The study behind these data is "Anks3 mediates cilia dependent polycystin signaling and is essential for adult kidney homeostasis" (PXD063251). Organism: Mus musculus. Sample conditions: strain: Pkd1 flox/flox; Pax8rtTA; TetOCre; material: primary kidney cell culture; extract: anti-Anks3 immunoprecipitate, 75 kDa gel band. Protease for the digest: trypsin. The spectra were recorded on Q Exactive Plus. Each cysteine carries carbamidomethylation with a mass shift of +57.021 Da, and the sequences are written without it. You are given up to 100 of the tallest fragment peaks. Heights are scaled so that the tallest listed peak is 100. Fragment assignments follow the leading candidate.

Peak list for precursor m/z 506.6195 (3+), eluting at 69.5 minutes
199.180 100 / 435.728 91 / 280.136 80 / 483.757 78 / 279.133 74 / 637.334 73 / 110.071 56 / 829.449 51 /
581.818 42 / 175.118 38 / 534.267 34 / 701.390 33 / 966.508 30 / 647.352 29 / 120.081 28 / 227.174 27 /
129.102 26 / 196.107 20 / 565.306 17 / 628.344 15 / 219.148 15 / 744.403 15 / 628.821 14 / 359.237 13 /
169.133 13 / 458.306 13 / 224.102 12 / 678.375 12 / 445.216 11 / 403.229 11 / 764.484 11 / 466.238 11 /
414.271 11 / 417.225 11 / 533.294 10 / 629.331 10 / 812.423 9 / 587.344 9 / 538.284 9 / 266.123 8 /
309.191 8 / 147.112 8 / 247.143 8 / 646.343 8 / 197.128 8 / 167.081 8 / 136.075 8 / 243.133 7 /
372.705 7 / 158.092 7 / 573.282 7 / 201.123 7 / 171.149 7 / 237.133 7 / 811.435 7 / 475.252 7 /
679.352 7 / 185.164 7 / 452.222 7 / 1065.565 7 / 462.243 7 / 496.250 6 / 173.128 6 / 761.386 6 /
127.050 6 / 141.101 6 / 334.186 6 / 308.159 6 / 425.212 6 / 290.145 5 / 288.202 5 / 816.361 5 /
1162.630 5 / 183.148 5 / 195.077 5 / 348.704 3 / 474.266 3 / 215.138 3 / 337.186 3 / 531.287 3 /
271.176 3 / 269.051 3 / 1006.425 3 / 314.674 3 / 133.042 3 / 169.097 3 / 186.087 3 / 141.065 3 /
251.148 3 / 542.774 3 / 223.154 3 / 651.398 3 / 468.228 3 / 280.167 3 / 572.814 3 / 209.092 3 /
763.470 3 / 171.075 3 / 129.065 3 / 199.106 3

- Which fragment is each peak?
  a2+ (199.180), y8++ (483.757), y11-H2O++ (637.334), imm(H) (110.071), y7+ (829.449), y10++ (581.818), y1+ (175.118), y6+ (701.390), y8+ (966.508), b2+ (227.174), y3+ (359.237), internal-PV-CO (169.133), y4+ (458.306), y9++ (533.294), y7-NH3+ (812.423), y5+ (587.344), internal-HQ (266.123), y11++ (646.343), internal-PV (197.128), internal-IE (243.133), y1-NH3+ (158.092), internal-VH (237.133), y7-H2O+ (811.435), internal-PVHQ (462.243), internal-PVH (334.186), y2+ (288.202), y10+ (1162.630), internal-IE-CO (215.138), y2-NH3+ (271.176), y10-H2O++ (572.814)

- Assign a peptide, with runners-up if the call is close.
  * LIEPVHQNEVALR	very high, 99%
Apparently also in the isolation window: HSSLAGCQIINYR (3+), giving b4+ (425.212), y3+ (452.222), b5+ (496.250), y4+ (565.306)